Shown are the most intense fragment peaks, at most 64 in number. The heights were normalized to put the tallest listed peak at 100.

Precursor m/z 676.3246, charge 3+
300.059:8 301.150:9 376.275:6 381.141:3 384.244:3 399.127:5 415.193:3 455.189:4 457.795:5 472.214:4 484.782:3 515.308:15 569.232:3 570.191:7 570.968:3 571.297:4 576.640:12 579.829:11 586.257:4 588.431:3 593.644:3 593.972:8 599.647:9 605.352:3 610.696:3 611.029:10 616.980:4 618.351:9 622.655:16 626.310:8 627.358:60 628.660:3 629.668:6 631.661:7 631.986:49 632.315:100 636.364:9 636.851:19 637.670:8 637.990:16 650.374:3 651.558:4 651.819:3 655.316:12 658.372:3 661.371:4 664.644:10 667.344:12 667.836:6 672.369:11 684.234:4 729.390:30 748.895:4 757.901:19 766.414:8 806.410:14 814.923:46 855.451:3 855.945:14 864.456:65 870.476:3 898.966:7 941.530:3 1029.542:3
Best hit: (+229.16)-K(+229.16)ANAADENANGNVS(+79.97)N
Estimated probability: 0.99
Modifications: a TMT 6/10/11-plex tag on the N-terminus, a TMT 6/10/11-plex tag on K1 and phosphorylation on S14 | Monoisotopic mass: 2025.9523 Da | Mass error: -0.1 ppm | Backbone bonds with an ion: 9 of 14 | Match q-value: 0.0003 | Protein: Serine/arginine-rich splicing factor 4 (PF3D7_1022400, Q8IJI0) | Protein's organism: Plasmodium falciparum | Measured neutral mass: 2025.952 Da
Fragment assignments:
y2	300.059
y3-98	301.150
y3	399.127
y4-98	415.193
b5^2	457.795
y5-98	472.214
b6^2	515.308
y5	570.191
b7^2	579.829
y6-98	586.257
b8^2	636.851
b9^2	672.369
y6	684.234
b10^2	729.390
b11-18^2	748.895
b11^2	757.901
b12-17^2	806.410
b12^2	814.923
b13-18^2	855.451
b13-17^2	855.945
b13^2	864.456
b14-98^2	898.966

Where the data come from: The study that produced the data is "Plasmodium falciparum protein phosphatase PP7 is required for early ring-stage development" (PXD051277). Biological source: Plasmodium falciparum 3D7. Experimental condition: strain: 3D7 DiCre PP7-HA:loxP; material: schizonts (saponin-lysed parasite pellet); medium: RPMI 1640 with Albumax II in human erythrocytes; extract: SMOAC phosphopeptide enrichment, basic reversed-phase fractionation; tmt channels: vehicle (DMSO) vs rapamycin-induced PP7 disruption, 5 each; fraction: fraction 4. Proteins were subjected to digestion with trypsin. MS/MS on Orbitrap Eclipse, fragmentation by CID.